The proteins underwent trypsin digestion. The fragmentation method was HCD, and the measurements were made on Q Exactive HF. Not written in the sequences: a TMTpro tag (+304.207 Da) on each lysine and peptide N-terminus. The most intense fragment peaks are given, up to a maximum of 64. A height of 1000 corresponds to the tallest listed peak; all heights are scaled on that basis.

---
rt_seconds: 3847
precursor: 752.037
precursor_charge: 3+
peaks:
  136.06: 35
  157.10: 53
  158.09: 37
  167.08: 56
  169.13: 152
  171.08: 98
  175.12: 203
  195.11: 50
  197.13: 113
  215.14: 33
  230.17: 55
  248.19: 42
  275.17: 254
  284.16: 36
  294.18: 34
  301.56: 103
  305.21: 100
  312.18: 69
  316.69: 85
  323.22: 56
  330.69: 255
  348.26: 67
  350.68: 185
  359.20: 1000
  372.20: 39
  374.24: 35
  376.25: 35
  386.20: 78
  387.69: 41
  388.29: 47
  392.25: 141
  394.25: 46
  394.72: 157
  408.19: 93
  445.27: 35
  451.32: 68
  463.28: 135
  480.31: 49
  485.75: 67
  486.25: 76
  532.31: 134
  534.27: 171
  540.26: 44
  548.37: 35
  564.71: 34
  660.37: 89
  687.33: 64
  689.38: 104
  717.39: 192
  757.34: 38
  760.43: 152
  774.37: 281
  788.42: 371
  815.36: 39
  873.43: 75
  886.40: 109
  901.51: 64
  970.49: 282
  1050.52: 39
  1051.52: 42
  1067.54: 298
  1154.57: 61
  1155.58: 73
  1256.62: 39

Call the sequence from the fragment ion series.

Neutral precursor mass: 2253.089 Da, from m/z 752.037 at charge 3+.

Here is the y series, read from the C-terminus and starting from water plus a proton (19.018):
y1 175.12: +156.10 = R
y2 312.18: +137.06 = H
y4 540.26: +228.08 = a gap that could be M + P, or N + N
y5 687.33: +147.07 = F
y6 774.37: +87.04 = S
y7 873.43: +99.06 = V
y8 970.49: +97.06 = P
y9 1067.54: +97.05 = P
y10 1154.57: +87.03 = S
From the last y ion to the intact peptide (MH+): 1099.53 = residues left unassigned

b ions in order from the N-terminus, measured from a proton (1.007):
b1 392.25: +391.24 = S with the terminal +304.21
b2 463.28: +71.03 = A
b(n) 815.36: +352.08 = residues left unassigned
b(n) 886.40: +71.04 = A

Given the precursor mass, the b ion at 886.40 and the y ion at 1154.57 break bonds that are 214.13 apart: a gap that could be L/I + T

Sequence with mass gaps: SA<352.08>A<214.13>SPPVSF<228.08>HR.

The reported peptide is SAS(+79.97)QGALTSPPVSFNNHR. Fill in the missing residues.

352.08 Da is S(+79.97)QG, whose residues add up to 352.078.
214.13 Da is LT, whose residues add up to 214.132.
228.08 Da is NN, whose residues add up to 228.086.
Total: 2253.086 Da calculated, 2253.089 Da from the precursor.

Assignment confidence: 0.98
Annotation:
158.09 y_1-NH3+
169.13 int(PV-CO)
175.12 y_1+
195.11 int(PP)
197.13 int(PV)
215.14 int(LT)
284.16 int(PVS)
294.18 int(PPV)
305.21 tag ion
312.18 y_2+
387.69 y_6++
392.25 b_1+
445.27 b_2-H2O+
463.28 b_2+
485.75 y_8++
486.25 y_8++ iso1
532.31 b_3-H3PO4+
534.27 y_9++
540.26 y_4+
660.37 b_4-H3PO4+
687.33 y_5+
717.39 b_5-H3PO4+
757.34 y_6-NH3+
774.37 y_6+
788.42 b_6-H3PO4+
815.36 b_5+
873.43 y_7+
886.40 b_6+
901.51 b_7-H3PO4+
970.49 y_8+
1050.52 y_9-NH3+
1051.52 y_9-NH3+ iso1
1067.54 y_9+
1154.57 y_10+
1155.58 y_10+ iso1